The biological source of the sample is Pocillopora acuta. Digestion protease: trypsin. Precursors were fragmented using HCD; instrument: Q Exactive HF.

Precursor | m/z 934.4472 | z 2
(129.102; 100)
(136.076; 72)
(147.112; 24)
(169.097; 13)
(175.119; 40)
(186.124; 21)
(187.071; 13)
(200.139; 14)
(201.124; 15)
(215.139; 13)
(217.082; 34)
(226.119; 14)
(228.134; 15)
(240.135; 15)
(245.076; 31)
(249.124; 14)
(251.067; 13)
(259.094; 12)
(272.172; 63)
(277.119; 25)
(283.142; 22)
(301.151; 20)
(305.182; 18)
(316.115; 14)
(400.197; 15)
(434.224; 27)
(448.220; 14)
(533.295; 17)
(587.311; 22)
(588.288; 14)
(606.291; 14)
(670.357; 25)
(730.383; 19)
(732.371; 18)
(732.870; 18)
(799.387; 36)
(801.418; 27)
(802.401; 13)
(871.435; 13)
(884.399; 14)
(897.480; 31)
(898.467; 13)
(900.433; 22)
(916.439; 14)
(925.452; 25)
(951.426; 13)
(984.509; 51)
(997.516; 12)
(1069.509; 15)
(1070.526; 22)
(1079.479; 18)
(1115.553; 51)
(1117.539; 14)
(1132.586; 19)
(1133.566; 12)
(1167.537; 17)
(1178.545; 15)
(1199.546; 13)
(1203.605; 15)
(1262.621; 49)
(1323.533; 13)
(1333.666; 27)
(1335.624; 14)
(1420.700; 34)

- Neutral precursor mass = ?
  Using (m/z − 1.00728) × 2, the mass is 1866.880 Da.

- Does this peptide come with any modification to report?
  Yes. Reportable: oxidation on M8.

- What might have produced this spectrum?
  1) GKDFSAFM(ox)AGGIHVEGTK	90%

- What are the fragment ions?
  y_1 (147.112); y_3 (305.182); y_4 (434.224); y_5 (533.295); y_6 (670.357); y_9 (897.480); y_11 (1115.553); y_12 (1262.621); y_13 (1333.666); y_14 (1420.700); b_2 (186.124); b_3 (301.151); b_4 (448.220); b_6 (606.291); b_13 (1335.624); y_1-H2O (129.102); b_2-NH3 (169.097); b_3-H2O (283.142); precursor-H2O^2 (925.452); GGI internal (228.134)

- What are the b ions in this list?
  b2, b3, b4, b6 and b13.

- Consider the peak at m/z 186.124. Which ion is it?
  m/z 186.124 is b_2: the first 2 residues (GK), charge 1+.